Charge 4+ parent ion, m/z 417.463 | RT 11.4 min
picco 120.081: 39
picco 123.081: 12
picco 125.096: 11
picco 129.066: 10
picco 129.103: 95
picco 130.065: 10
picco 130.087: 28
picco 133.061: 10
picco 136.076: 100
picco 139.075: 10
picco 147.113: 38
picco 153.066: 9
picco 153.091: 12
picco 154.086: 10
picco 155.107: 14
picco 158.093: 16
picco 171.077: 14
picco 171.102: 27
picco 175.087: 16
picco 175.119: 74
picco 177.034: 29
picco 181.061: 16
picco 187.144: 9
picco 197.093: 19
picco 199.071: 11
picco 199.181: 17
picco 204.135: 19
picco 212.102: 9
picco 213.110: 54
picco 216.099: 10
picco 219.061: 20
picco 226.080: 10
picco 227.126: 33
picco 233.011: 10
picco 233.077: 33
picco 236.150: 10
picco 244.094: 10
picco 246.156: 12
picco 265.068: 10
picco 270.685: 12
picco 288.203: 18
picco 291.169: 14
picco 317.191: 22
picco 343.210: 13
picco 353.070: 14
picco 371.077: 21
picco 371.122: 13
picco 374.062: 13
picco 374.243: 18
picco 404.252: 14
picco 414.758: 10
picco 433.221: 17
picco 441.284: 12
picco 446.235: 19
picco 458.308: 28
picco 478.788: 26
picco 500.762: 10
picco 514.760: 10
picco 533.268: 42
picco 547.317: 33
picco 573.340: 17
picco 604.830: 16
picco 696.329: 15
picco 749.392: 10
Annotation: 158.09 [y1-NH3], 175.12 [y1], 199.07 [b2-NH3], 216.10 [b2], 288.20 [y2], 414.76 [y7²⁺], 441.28 [y4-NH3], 458.31 [y4], 478.79 [y8²⁺], 547.32 [y9²⁺], 573.34 [y5], 604.83 [y10²⁺]
Putative peptide: SQDQDHQRVDAVLR
Reliability: very high
Molecular formula: C67H111N25O25; Bond coverage: 9 of 13; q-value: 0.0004; Protein: Putative Tol-Pal system protein YbgF (NITMOv2_3693, A0A0K2GGJ8)

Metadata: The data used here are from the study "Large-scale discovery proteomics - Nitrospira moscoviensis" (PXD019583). The sample is from Nitrospira moscoviensis. Sample conditions: strain: M-1; genome: NZ_CP011801.1; material: cells; medium: NOB mineral salts medium with nitrite; setting: membrane bioreactor, steady state; extract: membrane protein fraction (DDM solubilised). The sample was digested using trypsin. Data were collected on Q Exactive.